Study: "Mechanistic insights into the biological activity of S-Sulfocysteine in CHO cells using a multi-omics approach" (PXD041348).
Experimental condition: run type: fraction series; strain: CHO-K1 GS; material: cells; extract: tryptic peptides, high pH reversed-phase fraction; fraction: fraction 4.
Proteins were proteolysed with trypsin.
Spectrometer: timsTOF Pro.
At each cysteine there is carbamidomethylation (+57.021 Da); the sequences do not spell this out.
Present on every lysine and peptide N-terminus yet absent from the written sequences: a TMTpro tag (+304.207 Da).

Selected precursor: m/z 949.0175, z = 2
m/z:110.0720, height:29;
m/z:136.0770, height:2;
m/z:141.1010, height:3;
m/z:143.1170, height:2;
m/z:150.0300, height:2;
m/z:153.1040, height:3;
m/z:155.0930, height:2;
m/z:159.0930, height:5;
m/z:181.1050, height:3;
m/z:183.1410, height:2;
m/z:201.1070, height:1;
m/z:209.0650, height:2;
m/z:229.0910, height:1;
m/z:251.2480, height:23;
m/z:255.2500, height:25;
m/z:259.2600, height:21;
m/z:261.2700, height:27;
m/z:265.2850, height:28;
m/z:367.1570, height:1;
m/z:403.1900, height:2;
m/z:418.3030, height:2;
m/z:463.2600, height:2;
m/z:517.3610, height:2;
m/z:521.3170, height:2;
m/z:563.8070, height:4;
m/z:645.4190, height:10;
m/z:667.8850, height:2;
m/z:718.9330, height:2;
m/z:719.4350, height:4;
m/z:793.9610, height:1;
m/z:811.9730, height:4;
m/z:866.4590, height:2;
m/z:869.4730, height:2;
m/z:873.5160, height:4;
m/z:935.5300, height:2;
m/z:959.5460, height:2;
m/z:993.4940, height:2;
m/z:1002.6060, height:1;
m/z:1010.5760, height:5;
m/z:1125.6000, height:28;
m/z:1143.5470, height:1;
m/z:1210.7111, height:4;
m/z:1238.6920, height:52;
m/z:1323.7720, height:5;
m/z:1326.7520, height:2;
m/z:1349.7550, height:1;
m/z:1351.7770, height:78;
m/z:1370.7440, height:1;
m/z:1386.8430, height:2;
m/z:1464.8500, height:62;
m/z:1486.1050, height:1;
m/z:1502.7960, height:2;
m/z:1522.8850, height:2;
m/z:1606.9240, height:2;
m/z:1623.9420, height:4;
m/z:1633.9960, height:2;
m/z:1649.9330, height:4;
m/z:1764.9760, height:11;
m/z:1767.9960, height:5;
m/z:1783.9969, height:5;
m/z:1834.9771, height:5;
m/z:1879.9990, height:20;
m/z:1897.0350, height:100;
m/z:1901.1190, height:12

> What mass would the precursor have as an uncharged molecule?
1896.020 Da, the result of (m/z minus 1.00728) times 2.

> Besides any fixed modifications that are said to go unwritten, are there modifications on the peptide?
No, there is none to report.

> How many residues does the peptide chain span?
Residues: 14.

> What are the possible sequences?
IVGAPMHDLLLWNN (prob. 99%)

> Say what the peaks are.
b1 (418.3030), b2 (517.3610), b4 (645.4190), b6 (873.5160), b7 (1010.5760), b8 (1125.6000), b9 (1238.6920), b10 (1351.7770), b11 (1464.8500), b13 (1764.9760), y2-H2O (229.0910), a10 (1323.7720), precursor (1897.0350), immonium H (110.0720), immonium W (159.0930)

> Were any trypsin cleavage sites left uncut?
It has none.

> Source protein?
C-1-tetrahydrofolate synthase, cytoplasmic (H671_5g14786, A0A061HZ51), residues 176 to 189 (other genes whose proteins hold it: 2).

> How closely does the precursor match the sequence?
Using the theoretical m/z of 949.0199, one obtains an error of -2.5 ppm.